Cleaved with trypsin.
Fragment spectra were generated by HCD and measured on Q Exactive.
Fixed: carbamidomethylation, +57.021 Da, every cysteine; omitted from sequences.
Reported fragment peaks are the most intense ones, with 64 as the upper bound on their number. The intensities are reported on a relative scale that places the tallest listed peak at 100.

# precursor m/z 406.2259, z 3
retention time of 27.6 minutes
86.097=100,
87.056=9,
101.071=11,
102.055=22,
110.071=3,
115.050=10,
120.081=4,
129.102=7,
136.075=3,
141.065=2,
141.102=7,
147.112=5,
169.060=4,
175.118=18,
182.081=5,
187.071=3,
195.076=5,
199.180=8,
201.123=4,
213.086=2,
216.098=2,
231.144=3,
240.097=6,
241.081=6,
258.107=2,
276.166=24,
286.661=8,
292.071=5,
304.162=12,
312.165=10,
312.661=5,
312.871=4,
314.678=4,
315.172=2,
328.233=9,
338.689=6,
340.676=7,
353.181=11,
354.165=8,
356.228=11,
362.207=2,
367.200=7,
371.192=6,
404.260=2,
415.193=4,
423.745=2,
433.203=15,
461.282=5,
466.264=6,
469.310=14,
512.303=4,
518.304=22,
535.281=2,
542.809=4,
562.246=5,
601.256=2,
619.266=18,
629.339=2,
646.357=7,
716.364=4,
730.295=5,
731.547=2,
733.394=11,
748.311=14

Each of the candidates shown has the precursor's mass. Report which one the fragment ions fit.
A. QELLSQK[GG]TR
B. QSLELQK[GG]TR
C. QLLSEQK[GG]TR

Candidate A. Matched b and y ions stand at 9 for A, 5 for B and 4 for C.

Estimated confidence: 0.99
Fragment assignments:
86.10,imm(L/I)
276.17,y_2
102.06,imm(E)
518.30,y_3
175.12,y_1
101.07,a_1
733.39,y_5
353.18,b_3-H2O
354.17,b_3-NH3
367.20,y_5 2+
646.36,y_4
466.26,b_4-H2O
240.10,b_2-H2O
371.19,b_3
241.08,b_2-NH3
716.36,y_5-NH3
314.68,y_4-H2O 2+
201.12,int(LS)
423.75,y_6 2+
216.10,int(SQ)
629.34,y_4-NH3
258.11,b_2
315.17,y_4-NH3 2+